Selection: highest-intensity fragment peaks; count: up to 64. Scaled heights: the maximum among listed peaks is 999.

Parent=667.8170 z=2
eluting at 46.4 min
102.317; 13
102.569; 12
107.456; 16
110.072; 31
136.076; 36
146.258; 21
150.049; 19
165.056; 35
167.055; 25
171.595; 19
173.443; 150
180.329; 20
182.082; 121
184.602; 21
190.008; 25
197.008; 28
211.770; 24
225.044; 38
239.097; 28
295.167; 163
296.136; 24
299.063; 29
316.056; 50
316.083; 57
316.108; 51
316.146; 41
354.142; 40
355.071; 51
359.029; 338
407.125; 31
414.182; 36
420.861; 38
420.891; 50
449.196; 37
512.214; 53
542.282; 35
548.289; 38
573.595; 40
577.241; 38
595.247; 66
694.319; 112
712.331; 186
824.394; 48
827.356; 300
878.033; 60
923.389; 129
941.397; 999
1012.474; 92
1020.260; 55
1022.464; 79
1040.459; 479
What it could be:
1) SEHGTTVDNVLY (very high)
Formula: C57H87N15O22; Monoisotopic mass: 1333.6150 Da; Error: +3.3 ppm; Intensity explained: 65%; Protein's organism: Homo sapiens; Neutral mass: 1333.619 Da; Order not fixed by the main ion series: S1-H3, G4-T5, T6-V7
Fragment annotation: 110.072 = Imm-H, 136.076 = Imm-Y, 182.082 = y1, 295.167 = y2, 296.136 = int. HGT, 354.142 = b3, 414.182 = b8²⁺, 512.214 = b5, 595.247 = b6-H2O, 694.319 = b7-H2O, 712.331 = b7, 827.356 = b8, 923.389 = b9-H2O, 941.397 = b9, 1012.474 = a10, 1022.464 = b10-H2O, 1040.459 = b10

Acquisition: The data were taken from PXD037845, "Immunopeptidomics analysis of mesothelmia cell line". Sampled organism(s): Homo sapiens. Cryomilled cells lysed in IGEPAL buffer; HLA-I complexes captured with W6/32 antibody, eluted with 10% acetic acid, RP-HPLC fractionated into 48 fractions concatenated to 10; nanoLC C18 Orbitrap Fusion DDA, HCD, no enzyme. Keep in mind that nobody digested this sample with a protease before measuring it. Mass spectrometer: Orbitrap Fusion.